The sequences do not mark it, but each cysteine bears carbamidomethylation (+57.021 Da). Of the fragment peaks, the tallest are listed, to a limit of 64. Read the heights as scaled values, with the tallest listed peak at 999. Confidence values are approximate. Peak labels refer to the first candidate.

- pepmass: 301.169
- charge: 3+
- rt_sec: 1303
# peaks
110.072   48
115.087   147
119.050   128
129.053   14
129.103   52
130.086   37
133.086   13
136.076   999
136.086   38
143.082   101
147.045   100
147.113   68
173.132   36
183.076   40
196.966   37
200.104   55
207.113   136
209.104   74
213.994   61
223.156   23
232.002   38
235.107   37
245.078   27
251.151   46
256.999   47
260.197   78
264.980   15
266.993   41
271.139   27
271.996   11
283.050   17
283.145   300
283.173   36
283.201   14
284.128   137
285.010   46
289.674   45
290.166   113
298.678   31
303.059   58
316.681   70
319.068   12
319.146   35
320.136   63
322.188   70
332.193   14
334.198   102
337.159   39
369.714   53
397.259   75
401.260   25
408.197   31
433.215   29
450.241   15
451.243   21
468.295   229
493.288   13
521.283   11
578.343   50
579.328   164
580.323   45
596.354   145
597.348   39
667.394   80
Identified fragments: {"H immonium": 110.072, "internal-AA-CO": 115.087, "y1-H2O": 129.103, "y1-NH3": 130.086, "Y immonium": 136.076, "internal-AA": 143.082, "y1": 147.113, "internal-AQ": 200.104, "a2": 207.113, "internal-AH": 209.104, "internal-HL-CO": 223.156, "b2": 235.107, "internal-HL": 251.151, "y2": 260.197, "internal-AAQ": 271.139, "y5-NH3++": 290.166, "y5++": 298.678, "internal-AHL": 322.188, "y6++": 334.198, "y7++": 369.714, "y3": 397.259, "internal-AQAH": 408.197, "y4": 468.295, "y5-NH3": 579.328, "y5": 596.354, "y6": 667.394}
Proposed sequence: YAAQAHLK
Probability: 99%
Theoretical neutral mass: 900.4818 Da
Bonds covered: 7 of 7
Protein: Nuclear autoantigenic sperm protein (NASP, P49321)
Protein positions: 540-547
Observed mass: 900.485 Da

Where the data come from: Species sampled: Homo sapiens. Fragmentation | HCD.